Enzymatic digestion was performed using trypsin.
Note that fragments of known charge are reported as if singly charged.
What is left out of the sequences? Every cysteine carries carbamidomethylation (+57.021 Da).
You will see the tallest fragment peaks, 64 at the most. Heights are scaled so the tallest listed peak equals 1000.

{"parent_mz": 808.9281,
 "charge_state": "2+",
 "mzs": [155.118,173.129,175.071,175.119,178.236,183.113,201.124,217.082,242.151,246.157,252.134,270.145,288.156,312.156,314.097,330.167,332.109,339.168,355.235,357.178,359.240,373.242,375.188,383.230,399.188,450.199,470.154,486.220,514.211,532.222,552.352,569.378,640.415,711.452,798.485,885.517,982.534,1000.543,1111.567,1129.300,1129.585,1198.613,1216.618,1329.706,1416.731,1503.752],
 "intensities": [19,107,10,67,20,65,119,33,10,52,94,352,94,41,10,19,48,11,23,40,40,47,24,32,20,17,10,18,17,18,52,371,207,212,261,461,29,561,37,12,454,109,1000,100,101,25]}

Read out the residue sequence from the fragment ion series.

Precursor neutral mass is 1615.842 Da (m/z 808.9281, charge state 2+).

y fragments, read from the C-terminus, starting with one water and one proton (19.018):
y1 175.119: +156.101 = R
y2 246.157: +71.038 = A
y3 359.240: +113.083 = L/I
y5 569.378: +210.138 = a gap that may be L/I + P (this step gives no order)
y6 640.415: +71.037 = A
y7 711.452: +71.037 = A
y8 798.485: +87.033 = S
y9 885.517: +87.032 = S
y10 1000.543: +115.026 = D
y11 1129.585: +129.042 = E
y12 1216.618: +87.033 = S
y13 1329.706: +113.088 = L/I
y14 1416.731: +87.025 = S
From the last y ion up to MH+: 200.12 = a gap that may be L/I + S, or T + V (this step gives no order)

Reading the b ions from the N-terminus, with a proton (1.007) as the start:
b2 201.124: +200.117 = a gap that may be L/I + S, or T + V (this step gives no order)
b3 288.156: +87.032 = S

That gives <200.117>SLSEDSSAA<210.138>LAR; these steps do not settle the rest. L stands for leucine or isoleucine, which have the same mass.

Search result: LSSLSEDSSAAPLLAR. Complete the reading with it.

200.117 = LS (calculated 200.116)
210.138 = PL (calculated 210.137)
Whole peptide: calculated 1615.842 Da, measured 1615.842.

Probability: 0.99
Assignments: 173.13: a2; 175.07: internal SS; 175.12: y1; 183.11: b2-H2O; 201.12: b2; 217.08: internal SE; 246.16: y2; 270.15: b3-H2O; 288.16: b3; 312.16: internal LSE-H2O; 314.10: internal SED-H2O; 330.17: internal LSE; 332.11: internal SED; 359.24: y3; 375.19: internal SSLS; 383.23: b4-H2O; 552.35: y5-NH3; 569.38: y5; 640.42: y6; 711.45: y7; 798.49: y8; 885.52: y9; 982.53: y10-H2O; 1000.54: y10; 1111.57: y11-H2O; 1129.59: y11; 1198.61: y12-H2O; 1216.62: y12; 1329.71: y13; 1416.73: y14